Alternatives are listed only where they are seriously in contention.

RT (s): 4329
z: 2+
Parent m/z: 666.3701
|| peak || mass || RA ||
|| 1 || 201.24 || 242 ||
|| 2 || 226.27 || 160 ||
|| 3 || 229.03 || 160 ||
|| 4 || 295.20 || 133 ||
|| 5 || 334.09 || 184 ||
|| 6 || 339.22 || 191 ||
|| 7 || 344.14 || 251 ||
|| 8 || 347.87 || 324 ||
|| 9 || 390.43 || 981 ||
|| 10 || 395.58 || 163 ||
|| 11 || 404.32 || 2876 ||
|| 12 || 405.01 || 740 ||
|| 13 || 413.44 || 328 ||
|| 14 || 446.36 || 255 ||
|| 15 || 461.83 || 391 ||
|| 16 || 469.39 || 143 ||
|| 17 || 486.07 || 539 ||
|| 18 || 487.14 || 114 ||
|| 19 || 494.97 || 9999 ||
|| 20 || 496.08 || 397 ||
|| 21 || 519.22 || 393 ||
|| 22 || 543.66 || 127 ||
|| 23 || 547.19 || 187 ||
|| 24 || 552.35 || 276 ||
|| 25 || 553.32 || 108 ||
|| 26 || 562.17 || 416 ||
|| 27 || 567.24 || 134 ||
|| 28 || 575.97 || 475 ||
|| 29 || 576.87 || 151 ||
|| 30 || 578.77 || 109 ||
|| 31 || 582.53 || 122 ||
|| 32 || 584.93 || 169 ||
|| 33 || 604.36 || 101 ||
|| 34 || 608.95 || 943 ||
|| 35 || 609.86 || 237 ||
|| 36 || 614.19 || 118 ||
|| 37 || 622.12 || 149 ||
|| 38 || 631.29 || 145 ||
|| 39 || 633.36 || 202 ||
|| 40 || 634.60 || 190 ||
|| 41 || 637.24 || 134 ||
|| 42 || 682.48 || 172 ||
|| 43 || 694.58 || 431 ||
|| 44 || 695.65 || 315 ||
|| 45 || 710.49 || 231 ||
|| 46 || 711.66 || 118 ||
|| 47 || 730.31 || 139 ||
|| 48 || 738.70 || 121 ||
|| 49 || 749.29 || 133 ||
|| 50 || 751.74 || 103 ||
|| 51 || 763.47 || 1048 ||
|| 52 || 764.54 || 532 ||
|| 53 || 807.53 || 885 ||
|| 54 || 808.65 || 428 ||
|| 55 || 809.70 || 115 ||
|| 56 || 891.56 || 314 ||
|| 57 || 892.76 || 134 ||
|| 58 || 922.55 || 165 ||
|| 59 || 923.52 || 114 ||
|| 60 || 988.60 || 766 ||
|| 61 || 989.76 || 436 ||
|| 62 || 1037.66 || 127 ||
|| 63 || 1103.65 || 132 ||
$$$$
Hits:
1. DLDPKIRQALY (confidence 99%)
Calculated mass: 1330.7245 Da
Explained intensity: 50%
Bond coverage: 4 of 10
Protein: Pyruvate carboxylase (pyr1, Q9UUE1)
Observed mass: 1330.726 Da
Residues the ladder does not order: L2-D3, I6-Y11
Interpreted peaks:
201.24 → a2
344.14 → b3
446.36 → y7++
494.97 → y8++
608.95 → y10++
633.36 → y5-NH3
763.47 → y6
764.54 → y6 M+1
891.56 → y7
892.76 → y7 M+1
988.60 → y8
989.76 → y8 M+1

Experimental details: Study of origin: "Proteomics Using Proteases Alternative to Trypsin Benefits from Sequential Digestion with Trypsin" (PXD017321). The sample derives from Schizosaccharomyces pombe OY26. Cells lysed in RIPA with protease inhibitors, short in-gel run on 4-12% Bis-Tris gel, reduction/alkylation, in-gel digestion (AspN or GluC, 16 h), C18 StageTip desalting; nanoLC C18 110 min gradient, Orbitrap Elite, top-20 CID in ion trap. Recorded for this sample: strain: oy26; material: whole cell lysate; extract: in-gel digest with AspN. The proteins were cleaved with Asp-N. The fragmentation method was CID, and the measurements were made on LTQ Orbitrap Elite. MS2 resolution: low (0.5 m/z tolerance).